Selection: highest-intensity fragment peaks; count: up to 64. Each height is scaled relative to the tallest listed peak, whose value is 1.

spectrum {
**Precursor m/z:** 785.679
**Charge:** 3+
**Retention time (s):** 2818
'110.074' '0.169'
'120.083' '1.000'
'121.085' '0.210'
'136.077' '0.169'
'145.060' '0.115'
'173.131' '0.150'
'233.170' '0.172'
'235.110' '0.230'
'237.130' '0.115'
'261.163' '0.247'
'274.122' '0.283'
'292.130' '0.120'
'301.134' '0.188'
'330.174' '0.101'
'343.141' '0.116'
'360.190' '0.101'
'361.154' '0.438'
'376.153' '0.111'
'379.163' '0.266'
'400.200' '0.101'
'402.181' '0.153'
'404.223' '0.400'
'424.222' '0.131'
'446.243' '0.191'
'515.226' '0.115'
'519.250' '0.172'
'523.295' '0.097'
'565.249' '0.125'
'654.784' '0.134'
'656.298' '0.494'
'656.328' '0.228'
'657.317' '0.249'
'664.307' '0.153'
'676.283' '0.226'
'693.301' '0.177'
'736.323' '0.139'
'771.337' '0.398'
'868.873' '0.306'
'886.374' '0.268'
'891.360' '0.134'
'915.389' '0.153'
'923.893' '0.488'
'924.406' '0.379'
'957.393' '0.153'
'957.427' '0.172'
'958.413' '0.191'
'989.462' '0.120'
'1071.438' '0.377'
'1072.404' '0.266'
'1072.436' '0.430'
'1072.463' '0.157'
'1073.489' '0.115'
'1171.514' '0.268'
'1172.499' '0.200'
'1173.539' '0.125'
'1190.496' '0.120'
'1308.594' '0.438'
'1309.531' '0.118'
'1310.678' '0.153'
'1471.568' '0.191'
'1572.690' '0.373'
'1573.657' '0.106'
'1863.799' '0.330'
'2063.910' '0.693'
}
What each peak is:
mz,ion
110.074,imm. H
120.083,imm. F
121.085,imm. F isotope
136.077,imm. Y
145.060,b2
235.110,SF internal
274.122,b3-H2O
292.130,b3
361.154,b4-H2O
379.163,b4
400.200,YHV internal
402.181,TYH internal
404.223,y3
515.226,YHVD internal
519.250,y4
654.784,y11 2+
656.298,y5
736.323,y12 2+
771.337,y6
886.374,y7
923.893,y15-NH3 2+
957.393,y8
1072.436,y9
1171.514,y10
1572.690,y13
1863.799,y15
2063.910,y17
Rank 1: GSFSIQYTYHVDAN[+0.9840]DHDQTR
Confidence: high
Modifications: deamidation on N14
Elemental formula: C101H143N29O37
Calculated monoisotopic mass: 2354.0200 Da
Intensity explained: 55%
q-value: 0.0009
Precursor neutral mass: 2354.015 Da

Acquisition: The study covers Pan troglodytes and Pongo pygmaeus. Sample conditions: material: seminal plasma. enzyme=trypsin. Instrument used: Orbitrap Fusion.